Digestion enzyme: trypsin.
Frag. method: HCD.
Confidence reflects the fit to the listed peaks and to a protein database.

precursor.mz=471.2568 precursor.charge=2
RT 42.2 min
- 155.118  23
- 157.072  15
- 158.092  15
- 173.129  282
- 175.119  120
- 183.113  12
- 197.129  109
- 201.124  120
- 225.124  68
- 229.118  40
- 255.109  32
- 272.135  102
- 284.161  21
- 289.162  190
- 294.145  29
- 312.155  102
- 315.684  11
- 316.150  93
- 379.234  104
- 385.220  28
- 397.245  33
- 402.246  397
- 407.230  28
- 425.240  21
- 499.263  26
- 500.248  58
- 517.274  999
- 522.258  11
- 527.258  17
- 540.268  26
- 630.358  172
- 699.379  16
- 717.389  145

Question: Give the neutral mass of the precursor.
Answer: The neutral mass is 940.499 Da, from (m/z − 1.00728) × 2.

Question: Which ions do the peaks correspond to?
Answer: 175.119 y1, 289.162 y2, 402.246 y3, 517.274 y4, 630.358 y5, 315.684 y5(2+), 717.389 y6, 225.124 b2, 312.155 b3, 425.240 b4, 540.268 b5, 158.092 y1-17, 272.135 y2-17, 385.220 y3-17, 499.263 y4-18, 500.248 y4-17, 699.379 y6-18, 294.145 b3-18, 407.230 b4-18, 522.258 b5-18, 197.129 a2, 284.161 a3, 397.245 a4, 173.129 internal LS-28, 183.113 internal LS-18, 201.124 internal LS, 229.118 internal LD, 316.150 internal SLD

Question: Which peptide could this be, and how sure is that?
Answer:
* (pyro)-QLSLDINR (firm)